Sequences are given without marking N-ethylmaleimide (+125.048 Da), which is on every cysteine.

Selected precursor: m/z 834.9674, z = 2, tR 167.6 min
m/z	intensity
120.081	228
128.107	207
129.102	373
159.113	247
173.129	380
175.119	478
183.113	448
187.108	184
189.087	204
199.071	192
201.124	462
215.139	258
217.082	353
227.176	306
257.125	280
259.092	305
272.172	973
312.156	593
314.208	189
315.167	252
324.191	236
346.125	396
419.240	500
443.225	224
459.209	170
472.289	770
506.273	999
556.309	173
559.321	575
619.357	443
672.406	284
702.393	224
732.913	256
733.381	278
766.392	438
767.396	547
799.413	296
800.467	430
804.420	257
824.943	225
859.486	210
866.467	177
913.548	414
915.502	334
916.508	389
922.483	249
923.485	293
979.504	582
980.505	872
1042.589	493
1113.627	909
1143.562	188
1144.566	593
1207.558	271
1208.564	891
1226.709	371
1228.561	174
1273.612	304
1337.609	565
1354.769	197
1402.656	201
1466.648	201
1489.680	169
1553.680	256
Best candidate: SVQQLAELQLSPSLR (confidence 99%)
Precursor mass error: -0.2 ppm; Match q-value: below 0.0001
Fragment ions:
a2: 159.113
y1: 175.119
b2: 187.108
b3: 315.167
b4: 443.225
y4: 472.289
b5: 556.309
y5: 559.321
y6: 672.406
y13-H2O²⁺: 732.913
y7: 800.467
y8: 913.548
b9-NH3: 980.505
y9: 1042.589
y10: 1113.627
y11: 1226.709
y12: 1354.769
Looks chimeric with: ISEECGGVM[Oxidation]ISFPR, charge 2, m/z 833.38; its peaks: b2 201.124, y2 272.172, y3 419.240, b4 459.209, y4 506.273, y5 619.357, y6 766.392, y8 922.483, y9 979.504, y10 1207.558

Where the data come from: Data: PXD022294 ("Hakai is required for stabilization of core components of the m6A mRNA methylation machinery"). In terms of species, the sample is from Drosophila melanogaster. Sample conditions: strain: S2R+; material: cells; genotype: control knockdown (lacZ dsRNA). Protease used: trypsin. Spectra from Q Exactive Plus, fragmentation method HCD.